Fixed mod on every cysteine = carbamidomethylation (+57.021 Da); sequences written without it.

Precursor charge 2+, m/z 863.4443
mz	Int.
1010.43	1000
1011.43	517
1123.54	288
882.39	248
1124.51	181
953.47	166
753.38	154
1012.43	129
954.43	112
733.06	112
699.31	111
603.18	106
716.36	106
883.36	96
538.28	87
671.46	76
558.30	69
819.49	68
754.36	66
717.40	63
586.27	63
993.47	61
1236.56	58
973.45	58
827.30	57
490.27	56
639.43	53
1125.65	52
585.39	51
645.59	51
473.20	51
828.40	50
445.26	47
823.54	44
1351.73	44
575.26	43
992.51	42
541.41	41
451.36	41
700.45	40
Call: LFNDLLGAENTSLYR [very strong]
Precursor error: +0.4 ppm | Bond coverage: 10 of 14 | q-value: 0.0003 | Observed mass: 1724.874 Da | Residues the ladder does not order: L1-N3, L13-R15
Fragment assignments: 451.36 y3 | 473.20 b4-NH3 | 490.27 b4 | 538.28 y4 | 575.26 a5 | 585.39 b5-H2O | 586.27 b5-NH3 | 603.18 b5 | 639.43 y5 | 699.31 b6-NH3 | 700.45 b6-NH3 isotope | 716.36 b6 | 717.40 b6 isotope | 753.38 y6 | 754.36 y6 isotope | 827.30 b8-NH3 | 882.39 y7 | 883.36 y7 isotope | 953.47 y8 | 954.43 y8 isotope | 973.45 b9 | 992.51 y9-H2O | 993.47 y9-NH3 | 1010.43 y9 | 1011.43 y9 isotope | 1123.54 y10 | 1124.51 y10 isotope | 1236.56 y11 | 1351.73 y12

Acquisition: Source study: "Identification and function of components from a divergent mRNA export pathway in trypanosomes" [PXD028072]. Organism(s): Trypanosoma cruzi Dm28c. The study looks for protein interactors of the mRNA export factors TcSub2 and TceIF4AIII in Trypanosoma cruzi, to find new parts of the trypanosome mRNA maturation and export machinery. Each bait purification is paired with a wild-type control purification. Recorded for this sample: strain: Dm28c; treatment: pull-down bait TcSub2. Proteolytic enzyme: trypsin. For these measurements the instrument was LTQ Orbitrap XL ETD. The fragment scans are low resolution (about ±0.5 m/z).